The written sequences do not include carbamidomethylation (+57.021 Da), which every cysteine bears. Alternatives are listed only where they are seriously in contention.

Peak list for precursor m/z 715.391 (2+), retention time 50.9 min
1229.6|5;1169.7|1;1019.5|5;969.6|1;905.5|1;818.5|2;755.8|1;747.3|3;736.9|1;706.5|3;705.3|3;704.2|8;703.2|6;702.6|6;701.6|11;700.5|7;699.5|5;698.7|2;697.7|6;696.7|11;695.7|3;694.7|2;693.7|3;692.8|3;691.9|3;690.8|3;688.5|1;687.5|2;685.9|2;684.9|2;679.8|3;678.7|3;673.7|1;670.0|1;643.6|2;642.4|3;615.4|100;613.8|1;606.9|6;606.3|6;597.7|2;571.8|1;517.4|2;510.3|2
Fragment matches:
y6	747.3
y9 +NSA	1019.5
y11 +PI	1229.6
y11 2+	615.4
Proposed sequence: SIPINSATEHLNK[+6.0201] 99%
Mods: a heavy SILAC label on K13; Molecular formula: C55[13C]6H102N18O21; Intensity explained: 46%; From protein: Resistance to glucose repression protein 1 (REG1, Q00816); Position in protein: 523-535; Taxon: Saccharomyces cerevisiae; Observed mass: 1428.767 Da; Residues the ladder does not order: S1-I2, P3-I4, N5-A7, T8-K13

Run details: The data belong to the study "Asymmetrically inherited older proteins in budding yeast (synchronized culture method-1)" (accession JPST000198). Sample: Saccharomyces cerevisiae. The protease used was trypsin. Acquired on LTQ Orbitrap. Fragment masses are of low resolution, good to about 0.5 m/z.